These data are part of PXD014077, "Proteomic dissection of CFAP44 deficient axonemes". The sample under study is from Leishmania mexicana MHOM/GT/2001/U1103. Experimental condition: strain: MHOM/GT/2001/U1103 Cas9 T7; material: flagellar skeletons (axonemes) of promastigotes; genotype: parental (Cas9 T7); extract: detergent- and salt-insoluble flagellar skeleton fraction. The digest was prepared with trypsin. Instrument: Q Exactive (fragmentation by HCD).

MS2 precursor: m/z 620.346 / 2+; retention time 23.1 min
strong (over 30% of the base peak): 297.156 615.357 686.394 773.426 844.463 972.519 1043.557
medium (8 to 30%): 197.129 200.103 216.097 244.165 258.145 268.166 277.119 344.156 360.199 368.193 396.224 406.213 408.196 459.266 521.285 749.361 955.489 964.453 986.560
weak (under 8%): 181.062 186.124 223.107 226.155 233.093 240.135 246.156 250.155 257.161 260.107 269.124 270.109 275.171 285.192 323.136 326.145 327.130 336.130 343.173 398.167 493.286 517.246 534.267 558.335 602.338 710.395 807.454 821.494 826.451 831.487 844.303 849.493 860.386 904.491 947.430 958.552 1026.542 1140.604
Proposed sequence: VPAQASAGVVNAR
Estimated probability: 99%
Not ruled out: none in contention
Chemical formula: C52H90N18O17
Calculated monoisotopic mass: 1238.6731 Da
Matched intensity: 69%
Species: Leishmania mexicana
Observed mass: 1238.677 Da
Residues whose order the peaks leave open: A12-R13
Peak assignments:
197.129: b2
200.103: AQ internal
216.097: SAG internal
246.156: y2
250.155: b3-H2O
268.166: b3
297.156: PAQ internal
343.173: y3-NH3
360.199: y3
368.193: PAQA internal
396.224: b4
459.266: y4
558.335: y5
615.357: y6
686.394: y7
773.426: y8
826.451: y9-H2O
844.463: y9
955.489: y10-NH3
972.519: y10
1043.557: y11
1140.604: y12